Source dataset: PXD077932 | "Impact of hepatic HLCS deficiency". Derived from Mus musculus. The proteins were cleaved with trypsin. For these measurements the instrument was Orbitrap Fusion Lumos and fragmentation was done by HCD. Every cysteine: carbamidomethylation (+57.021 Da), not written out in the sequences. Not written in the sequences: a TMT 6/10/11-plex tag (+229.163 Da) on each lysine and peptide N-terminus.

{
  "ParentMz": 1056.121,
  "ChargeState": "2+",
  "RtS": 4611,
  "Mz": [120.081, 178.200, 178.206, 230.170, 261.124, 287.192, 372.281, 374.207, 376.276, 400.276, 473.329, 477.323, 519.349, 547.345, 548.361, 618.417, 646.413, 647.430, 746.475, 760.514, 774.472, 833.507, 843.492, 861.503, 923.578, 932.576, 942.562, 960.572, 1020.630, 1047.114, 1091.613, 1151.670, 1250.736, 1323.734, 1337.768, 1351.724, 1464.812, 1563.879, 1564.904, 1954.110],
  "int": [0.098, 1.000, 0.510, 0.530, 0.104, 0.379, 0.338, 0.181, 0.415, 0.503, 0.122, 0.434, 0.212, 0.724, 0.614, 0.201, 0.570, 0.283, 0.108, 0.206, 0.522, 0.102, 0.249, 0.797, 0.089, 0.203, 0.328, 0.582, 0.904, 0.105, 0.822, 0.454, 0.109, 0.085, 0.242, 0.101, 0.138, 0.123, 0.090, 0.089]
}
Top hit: GIFVQSVMPYLVATK
Certainty: 99%
Mods: only the fixed ones | Chemical formula: C94[13C]8H165N19[15N]2O24S | Calculated monoisotopic mass: 2110.2266 Da | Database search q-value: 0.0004 | Protein: Very-long-chain 3-oxoacyl-CoA reductase (Hsd17b12, O70503) | Protein's organism: Mus musculus | Neutral mass: 2110.227 Da
Fragment ions: 376.28 (y1) | 477.32 (y2) | 548.36 (y3) | 647.43 (y4) | 760.51 (y5) | 923.58 (y6) | 1020.63 (y7) | 1151.67 (y8) | 1250.74 (y9) | 1337.77 (y10) | 1564.90 (y12) | 287.19 (b1) | 400.28 (b2) | 547.35 (b3) | 646.41 (b4) | 774.47 (b5) | 861.50 (b6) | 960.57 (b7) | 1091.61 (b8) | 1351.72 (b10) | 1464.81 (b11) | 1563.88 (b12) | 843.49 (b6-H2O) | 942.56 (b7-H2O) | 372.28 (a2) | 519.35 (a3) | 618.42 (a4) | 746.48 (a5) | 833.51 (a6) | 932.58 (a7) | 1323.73 (a10) | 1047.11 (precursor-H2O^2) | 261.12 (internal PY) | 374.21 (internal PYL) | 120.08 (immonium F) | 230.17 (intact tag)